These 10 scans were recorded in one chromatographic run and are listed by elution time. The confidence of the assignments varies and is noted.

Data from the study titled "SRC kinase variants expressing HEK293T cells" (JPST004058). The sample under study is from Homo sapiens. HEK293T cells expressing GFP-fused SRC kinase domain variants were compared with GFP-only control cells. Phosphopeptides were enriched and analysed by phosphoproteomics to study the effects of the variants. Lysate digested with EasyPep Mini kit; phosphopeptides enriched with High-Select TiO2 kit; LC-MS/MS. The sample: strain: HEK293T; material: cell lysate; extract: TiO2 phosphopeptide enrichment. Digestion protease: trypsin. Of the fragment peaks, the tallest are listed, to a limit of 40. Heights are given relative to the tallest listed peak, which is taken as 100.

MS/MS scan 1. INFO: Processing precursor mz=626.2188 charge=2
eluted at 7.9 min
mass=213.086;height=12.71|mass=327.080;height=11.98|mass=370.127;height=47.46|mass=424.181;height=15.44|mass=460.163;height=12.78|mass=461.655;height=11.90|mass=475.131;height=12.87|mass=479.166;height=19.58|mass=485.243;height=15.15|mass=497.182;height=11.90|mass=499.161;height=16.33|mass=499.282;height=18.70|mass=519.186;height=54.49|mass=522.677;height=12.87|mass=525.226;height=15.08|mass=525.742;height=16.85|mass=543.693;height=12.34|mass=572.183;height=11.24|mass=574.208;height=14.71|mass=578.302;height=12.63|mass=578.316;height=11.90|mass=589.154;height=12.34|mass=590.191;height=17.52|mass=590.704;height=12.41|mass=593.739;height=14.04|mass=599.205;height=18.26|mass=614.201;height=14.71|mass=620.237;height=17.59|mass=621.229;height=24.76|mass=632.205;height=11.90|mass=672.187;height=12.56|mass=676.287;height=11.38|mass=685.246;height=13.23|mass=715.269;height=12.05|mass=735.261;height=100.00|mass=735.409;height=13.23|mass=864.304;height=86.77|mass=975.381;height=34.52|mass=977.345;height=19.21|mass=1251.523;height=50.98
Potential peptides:
1. EEEEDTY[+79.9663]EK - 99%
Fragment assignments: 370.127 is b(3)-18; 497.182 is y(7)^2+; 519.186 is y(3); 589.154 is int EDTY[+79.9663]; 614.201 is b(5)-18; 620.237 is y(4); 632.205 is b(5); 735.261 is y(5); 864.304 is y(6)

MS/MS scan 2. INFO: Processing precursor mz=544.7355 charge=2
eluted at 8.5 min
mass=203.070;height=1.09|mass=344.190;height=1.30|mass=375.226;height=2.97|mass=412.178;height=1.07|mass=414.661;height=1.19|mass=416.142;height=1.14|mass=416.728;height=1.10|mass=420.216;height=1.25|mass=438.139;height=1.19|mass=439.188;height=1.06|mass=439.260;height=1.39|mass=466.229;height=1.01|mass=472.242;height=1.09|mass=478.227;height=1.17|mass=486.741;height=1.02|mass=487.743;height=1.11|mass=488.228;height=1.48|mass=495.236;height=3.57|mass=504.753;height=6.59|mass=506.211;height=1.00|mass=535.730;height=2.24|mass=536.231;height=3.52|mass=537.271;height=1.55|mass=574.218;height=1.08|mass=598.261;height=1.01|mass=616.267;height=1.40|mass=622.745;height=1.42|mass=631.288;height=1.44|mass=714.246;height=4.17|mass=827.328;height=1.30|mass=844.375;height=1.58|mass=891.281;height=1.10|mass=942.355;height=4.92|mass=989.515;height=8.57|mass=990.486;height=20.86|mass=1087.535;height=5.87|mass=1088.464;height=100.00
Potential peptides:
1. S[+79.9663]RSTSDLDK - 35%
2. SRS[+79.9663]TSDLDK - 25%
3. SRSTS[+79.9663]DLDK - 15%
4. SRST[+79.9663]SDLDK - 15%
The fragments leave the site open.
Fragment assignments (top candidate): 375.226 is y(3); 472.242 is y(4)-18; 535.730 is precursor-18^2+; 536.231 is precursor-17^2+; 616.267 is b(6)-98; 714.246 is b(6); 827.328 is b(7); 844.375 is b(8)-98; 942.355 is b(8); 1088.464 is precursor

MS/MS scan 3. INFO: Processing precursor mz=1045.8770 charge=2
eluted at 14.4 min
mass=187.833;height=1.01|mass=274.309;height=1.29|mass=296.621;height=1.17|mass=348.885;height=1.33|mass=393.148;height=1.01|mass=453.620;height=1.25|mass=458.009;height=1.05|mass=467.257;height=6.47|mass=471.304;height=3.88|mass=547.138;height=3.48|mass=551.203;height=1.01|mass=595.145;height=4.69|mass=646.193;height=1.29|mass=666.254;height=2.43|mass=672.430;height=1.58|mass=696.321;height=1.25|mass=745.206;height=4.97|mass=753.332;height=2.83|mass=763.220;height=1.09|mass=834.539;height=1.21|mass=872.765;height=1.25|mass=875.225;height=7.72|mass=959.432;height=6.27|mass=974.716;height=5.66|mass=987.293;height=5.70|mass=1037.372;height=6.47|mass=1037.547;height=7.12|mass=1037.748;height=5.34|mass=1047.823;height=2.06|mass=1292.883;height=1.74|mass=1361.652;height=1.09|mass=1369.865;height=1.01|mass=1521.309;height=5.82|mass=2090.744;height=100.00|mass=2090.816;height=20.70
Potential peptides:
1. SY[+79.9663]ESSEDC[+57.0215]SEAAGS[+79.9663]PARK - 35%
2. S[+79.9663]YESSEDC[+57.0215]SEAAGS[+79.9663]PARK - 15%
The fragments leave the site open.
Fragment assignments (top candidate): 471.304 is y(4); 547.138 is b(4); 745.206 is b(6)-18; 763.220 is b(6); 1037.372 is precursor-17^2+; 2090.744 is precursor

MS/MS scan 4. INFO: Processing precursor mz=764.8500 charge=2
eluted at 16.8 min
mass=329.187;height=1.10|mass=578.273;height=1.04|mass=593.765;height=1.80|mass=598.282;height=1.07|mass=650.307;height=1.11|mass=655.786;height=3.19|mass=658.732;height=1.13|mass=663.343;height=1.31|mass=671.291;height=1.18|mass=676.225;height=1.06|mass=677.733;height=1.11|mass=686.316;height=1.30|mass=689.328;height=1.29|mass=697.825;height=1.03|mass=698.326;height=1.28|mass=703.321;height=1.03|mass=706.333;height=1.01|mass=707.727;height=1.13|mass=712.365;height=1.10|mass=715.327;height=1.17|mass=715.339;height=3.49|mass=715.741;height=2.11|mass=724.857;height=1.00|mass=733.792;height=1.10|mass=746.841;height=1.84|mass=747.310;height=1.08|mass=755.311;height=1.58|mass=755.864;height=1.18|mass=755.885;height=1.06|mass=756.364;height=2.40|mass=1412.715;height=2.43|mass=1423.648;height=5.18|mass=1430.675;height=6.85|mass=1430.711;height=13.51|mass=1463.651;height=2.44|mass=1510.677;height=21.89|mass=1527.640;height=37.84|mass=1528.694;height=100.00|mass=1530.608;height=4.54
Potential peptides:
1. ETIEQEKRS[+79.9663]EIS - 50%
2. ET[+79.9663]IEQEKRSEIS - 10%
The fragments leave the site open.
Fragment assignments (top candidate): 655.786 is b(10)^2+; 663.343 is b(11)-98^2+; 703.321 is b(11)-18^2+; 1423.648 is b(11); 1528.694 is precursor

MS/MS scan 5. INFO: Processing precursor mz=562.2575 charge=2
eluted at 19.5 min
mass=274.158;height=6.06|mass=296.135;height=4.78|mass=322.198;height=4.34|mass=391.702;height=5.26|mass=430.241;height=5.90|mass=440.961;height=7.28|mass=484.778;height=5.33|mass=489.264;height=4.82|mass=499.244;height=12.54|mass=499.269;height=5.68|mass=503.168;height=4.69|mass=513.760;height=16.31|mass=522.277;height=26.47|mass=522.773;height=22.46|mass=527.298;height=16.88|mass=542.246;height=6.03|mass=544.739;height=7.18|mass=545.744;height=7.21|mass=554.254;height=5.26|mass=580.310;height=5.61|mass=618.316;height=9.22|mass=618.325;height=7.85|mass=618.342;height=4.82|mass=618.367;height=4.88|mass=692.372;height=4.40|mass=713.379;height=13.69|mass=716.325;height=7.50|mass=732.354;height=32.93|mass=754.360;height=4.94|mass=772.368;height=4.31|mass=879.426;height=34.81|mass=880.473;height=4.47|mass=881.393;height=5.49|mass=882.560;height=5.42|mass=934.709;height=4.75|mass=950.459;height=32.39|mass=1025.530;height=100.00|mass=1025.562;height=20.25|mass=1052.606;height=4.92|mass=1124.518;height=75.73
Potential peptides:
1. SRS[+79.9663]WPASPR - 75%
2. S[+79.9663]RSWPASPR - 15%
The fragments leave the site open.
Fragment assignments (top candidate): 391.702 is y(7)-98^2+; 430.241 is y(4); 499.244 is b(4)-98; 527.298 is y(5); 713.379 is y(6); 754.360 is b(7)-98

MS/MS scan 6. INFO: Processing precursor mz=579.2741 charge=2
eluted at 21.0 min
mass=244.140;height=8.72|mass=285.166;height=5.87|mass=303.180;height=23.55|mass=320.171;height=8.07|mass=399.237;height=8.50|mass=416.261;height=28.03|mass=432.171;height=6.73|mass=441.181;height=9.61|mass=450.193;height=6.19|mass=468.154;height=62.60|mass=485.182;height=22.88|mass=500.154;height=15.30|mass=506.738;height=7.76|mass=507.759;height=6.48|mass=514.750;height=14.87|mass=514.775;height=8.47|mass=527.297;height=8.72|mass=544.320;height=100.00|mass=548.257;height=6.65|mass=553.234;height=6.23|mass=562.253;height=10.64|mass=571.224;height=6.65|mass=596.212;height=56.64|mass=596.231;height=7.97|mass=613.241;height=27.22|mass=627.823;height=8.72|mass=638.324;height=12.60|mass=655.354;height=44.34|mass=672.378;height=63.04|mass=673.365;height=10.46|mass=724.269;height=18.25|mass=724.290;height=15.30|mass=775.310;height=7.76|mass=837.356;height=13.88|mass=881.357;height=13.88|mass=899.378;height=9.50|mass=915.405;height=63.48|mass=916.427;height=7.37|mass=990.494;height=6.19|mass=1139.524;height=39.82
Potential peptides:
1. ELY[+79.9663]QQLQR - 99%
Fragment assignments: 285.166 is y(2)-18; 303.180 is y(2); 399.237 is y(3)-17; 416.261 is y(3); 468.154 is b(3)-18; 485.182 is int LY[+79.9663]Q; 500.154 is int Y[+79.9663]QQ; 514.750 is y(7)^2+; 527.297 is y(4)-17; 544.320 is y(4); 596.212 is b(4)-18; 613.241 is int LY[+79.9663]QQ; 655.354 is y(5)-17; 672.378 is y(5); 724.269 is b(5)-18; 837.356 is b(6)-18; 915.405 is y(6)

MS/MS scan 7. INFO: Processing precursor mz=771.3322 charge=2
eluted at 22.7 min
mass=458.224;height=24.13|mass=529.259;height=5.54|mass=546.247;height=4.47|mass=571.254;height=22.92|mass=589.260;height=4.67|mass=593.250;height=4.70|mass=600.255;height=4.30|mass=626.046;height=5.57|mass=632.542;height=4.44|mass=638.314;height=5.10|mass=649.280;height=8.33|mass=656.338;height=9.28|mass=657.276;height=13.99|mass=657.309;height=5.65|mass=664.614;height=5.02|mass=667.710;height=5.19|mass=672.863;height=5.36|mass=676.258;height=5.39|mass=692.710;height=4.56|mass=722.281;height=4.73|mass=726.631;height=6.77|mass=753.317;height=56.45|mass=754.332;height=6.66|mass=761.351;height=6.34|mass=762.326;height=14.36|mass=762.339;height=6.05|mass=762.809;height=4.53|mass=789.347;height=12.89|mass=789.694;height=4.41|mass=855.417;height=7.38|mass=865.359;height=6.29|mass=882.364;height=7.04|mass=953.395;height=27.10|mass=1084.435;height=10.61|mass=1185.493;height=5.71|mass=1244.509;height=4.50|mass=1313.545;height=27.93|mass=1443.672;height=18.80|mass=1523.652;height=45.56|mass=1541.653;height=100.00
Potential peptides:
1. IDAGTMAEPSAS[+79.9663]PSK - 55%
2. IDAGTMAEPSASPS[+79.9663]K - 25%
3. IDAGTMAEPS[+79.9663]ASPSK - 10%
The fragments leave the site open.
Fragment assignments (top candidate): 458.224 is b(5); 571.254 is b(6)-18; 589.260 is b(6); 593.250 is y(11)^2+; 657.276 is y(13)^2+; 753.317 is y(7); 761.351 is a(8); 762.326 is precursor-18^2+; 762.809 is precursor-17^2+; 789.347 is b(8); 855.417 is y(9)-98; 882.364 is y(8); 953.395 is y(9); 1084.435 is y(10); 1185.493 is y(11); 1313.545 is y(13); 1541.653 is precursor

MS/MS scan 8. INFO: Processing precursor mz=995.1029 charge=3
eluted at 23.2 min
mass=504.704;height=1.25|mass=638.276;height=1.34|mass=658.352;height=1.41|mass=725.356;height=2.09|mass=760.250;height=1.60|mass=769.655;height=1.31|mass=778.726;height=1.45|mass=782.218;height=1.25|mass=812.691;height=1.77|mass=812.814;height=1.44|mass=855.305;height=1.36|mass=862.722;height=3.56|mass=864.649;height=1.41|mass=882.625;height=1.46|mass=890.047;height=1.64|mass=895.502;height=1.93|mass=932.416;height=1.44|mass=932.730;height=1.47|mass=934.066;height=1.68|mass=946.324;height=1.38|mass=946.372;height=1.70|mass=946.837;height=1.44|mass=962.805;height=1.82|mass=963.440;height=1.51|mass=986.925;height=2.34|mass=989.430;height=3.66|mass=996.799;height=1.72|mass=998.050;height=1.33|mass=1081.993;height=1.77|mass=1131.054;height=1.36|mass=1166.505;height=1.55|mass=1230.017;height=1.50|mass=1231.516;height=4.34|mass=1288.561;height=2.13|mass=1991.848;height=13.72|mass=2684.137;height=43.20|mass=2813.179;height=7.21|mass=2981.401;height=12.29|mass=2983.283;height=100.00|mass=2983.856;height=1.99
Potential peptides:
1. VAEPGAEATSSTGEESGS[+79.9663]EHPPAVPMHNK - 20%
2. VAEPGAEATSSTGEES[+79.9663]GSEHPPAVPMHNK - 15%
3. VAEPGAEATS[+79.9663]STGEESGSEHPPAVPMHNK - 10%
4. VAEPGAEATSS[+79.9663]TGEESGSEHPPAVPMHNK - 5%
The fragments leave the site open.
Fragment assignments (top candidate): 725.356 is b(8); 986.925 is y(19)-98^2+; 989.430 is precursor-17^3+; 1230.017 is y(23)^2+; 2684.137 is y(26); 2813.179 is y(27); 2983.283 is precursor

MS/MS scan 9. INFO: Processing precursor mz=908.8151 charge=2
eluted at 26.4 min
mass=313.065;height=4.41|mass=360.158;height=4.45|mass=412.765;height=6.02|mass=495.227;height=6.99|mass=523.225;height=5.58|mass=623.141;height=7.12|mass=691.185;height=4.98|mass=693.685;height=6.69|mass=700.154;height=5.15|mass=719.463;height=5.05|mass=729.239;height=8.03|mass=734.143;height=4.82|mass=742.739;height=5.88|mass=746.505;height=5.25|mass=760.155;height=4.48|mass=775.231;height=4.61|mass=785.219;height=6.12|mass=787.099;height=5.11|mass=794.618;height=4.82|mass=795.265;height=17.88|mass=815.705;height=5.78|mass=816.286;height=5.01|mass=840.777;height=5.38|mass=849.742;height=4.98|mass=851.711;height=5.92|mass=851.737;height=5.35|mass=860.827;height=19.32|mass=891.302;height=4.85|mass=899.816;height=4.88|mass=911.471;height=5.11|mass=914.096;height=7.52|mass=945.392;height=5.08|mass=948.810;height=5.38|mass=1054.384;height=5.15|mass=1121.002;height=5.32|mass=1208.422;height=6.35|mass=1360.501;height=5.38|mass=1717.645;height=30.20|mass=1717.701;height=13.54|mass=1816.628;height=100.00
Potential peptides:
1. VEMYSGS[+79.9663]DDDDDFNK - 35%
2. VEMYS[+79.9663]GSDDDDDFNK - 25%
The fragments leave the site open.
Fragment assignments (top candidate): 360.158 is b(3); 495.227 is a(4); 523.225 is b(4); 729.239 is y(12)^2+; 899.816 is precursor-18^2+; 1816.628 is precursor

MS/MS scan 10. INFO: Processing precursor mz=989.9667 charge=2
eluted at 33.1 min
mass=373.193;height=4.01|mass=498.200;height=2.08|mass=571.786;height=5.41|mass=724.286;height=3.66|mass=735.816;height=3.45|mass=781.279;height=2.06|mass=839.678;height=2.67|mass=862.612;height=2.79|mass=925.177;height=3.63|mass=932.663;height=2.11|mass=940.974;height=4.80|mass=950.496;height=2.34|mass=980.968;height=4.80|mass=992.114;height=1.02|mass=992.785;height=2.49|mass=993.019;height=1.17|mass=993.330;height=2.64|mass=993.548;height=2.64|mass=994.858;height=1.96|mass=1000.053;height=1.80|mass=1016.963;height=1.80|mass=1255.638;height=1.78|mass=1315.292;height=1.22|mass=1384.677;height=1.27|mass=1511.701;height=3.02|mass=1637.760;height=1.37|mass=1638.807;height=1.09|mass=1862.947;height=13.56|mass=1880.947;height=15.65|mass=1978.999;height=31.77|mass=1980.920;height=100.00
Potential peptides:
1. SERPPTILMTEEPSS[+79.9663]PK - 70%
2. SERPPTILMTEEPS[+79.9663]SPK - 20%
The fragments leave the site open.
Fragment assignments (top candidate): 498.200 is y(4); 724.286 is y(6); 940.974 is precursor-98^2+; 980.968 is precursor-18^2+; 1255.638 is b(11); 1384.677 is b(12); 1637.760 is b(15)-98